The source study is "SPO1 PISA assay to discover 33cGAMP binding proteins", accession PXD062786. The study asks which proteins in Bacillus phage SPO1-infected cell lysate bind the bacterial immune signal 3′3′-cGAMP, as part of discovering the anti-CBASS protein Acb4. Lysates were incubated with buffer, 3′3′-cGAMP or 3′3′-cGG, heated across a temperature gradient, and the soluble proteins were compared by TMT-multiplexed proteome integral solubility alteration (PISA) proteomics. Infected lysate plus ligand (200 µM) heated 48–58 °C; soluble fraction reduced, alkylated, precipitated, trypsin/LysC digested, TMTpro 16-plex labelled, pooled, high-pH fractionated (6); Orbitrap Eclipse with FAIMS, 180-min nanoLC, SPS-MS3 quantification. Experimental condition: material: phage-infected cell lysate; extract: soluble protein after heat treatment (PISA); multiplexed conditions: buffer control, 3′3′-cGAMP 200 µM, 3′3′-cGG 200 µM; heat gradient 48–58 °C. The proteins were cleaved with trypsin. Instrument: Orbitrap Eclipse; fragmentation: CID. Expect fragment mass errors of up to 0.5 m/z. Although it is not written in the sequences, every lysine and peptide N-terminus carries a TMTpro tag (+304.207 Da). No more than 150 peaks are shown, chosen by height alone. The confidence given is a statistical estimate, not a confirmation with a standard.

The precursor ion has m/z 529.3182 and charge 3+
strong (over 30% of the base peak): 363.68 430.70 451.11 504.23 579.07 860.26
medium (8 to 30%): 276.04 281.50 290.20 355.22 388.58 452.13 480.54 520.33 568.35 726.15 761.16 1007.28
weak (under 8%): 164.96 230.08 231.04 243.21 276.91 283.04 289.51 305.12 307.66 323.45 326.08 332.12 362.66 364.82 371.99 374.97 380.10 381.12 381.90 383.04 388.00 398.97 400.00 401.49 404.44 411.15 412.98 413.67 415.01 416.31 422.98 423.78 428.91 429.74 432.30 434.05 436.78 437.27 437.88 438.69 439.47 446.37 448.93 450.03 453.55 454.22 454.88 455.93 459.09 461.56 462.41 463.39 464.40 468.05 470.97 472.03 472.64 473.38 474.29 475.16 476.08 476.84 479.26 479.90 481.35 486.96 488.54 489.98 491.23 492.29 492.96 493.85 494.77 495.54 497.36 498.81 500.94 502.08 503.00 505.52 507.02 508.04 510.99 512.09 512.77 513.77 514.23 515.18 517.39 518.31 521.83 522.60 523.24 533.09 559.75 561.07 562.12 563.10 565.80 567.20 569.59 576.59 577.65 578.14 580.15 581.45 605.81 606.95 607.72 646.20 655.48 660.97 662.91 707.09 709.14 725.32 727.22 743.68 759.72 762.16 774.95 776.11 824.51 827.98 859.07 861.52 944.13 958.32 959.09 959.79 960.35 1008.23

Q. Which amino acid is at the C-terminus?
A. K (lysine).

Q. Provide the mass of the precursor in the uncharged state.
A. First m/z − 1.00728, then × 3: 1584.933 Da.

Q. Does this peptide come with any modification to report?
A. Modifications to report: none.

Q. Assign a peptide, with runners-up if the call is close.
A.
- EVIDVFQK: confident, 99%

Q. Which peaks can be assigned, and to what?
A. 290.20: y2++ | 363.68: y3++ | 381.12: b4++ | 412.98: y4++ | 430.70: b5++ | 451.11: y1 | 452.13: y1 iso1 | 504.23: b6++ | 562.12: y2-NH3 | 563.10: y2-NH3 iso1 | 568.35: b7++ | 579.07: y2 | 580.15: y2 iso1 | 646.20: b3 | 709.14: y3-NH3 | 726.15: y3 | 727.22: y3 iso1 | 761.16: b4 | 762.16: b4 iso1 | 860.26: b5 | 1007.28: b6 | 1008.23: b6 iso1

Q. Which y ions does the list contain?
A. y1, y2, y3 and y4.

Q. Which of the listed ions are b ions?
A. b3, b4, b5, b6 and b7.

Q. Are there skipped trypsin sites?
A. No, none.

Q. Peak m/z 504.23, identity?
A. Ion b6++ is the peak at m/z 504.23: the first 6 residues (EVIDVF), charge 2+.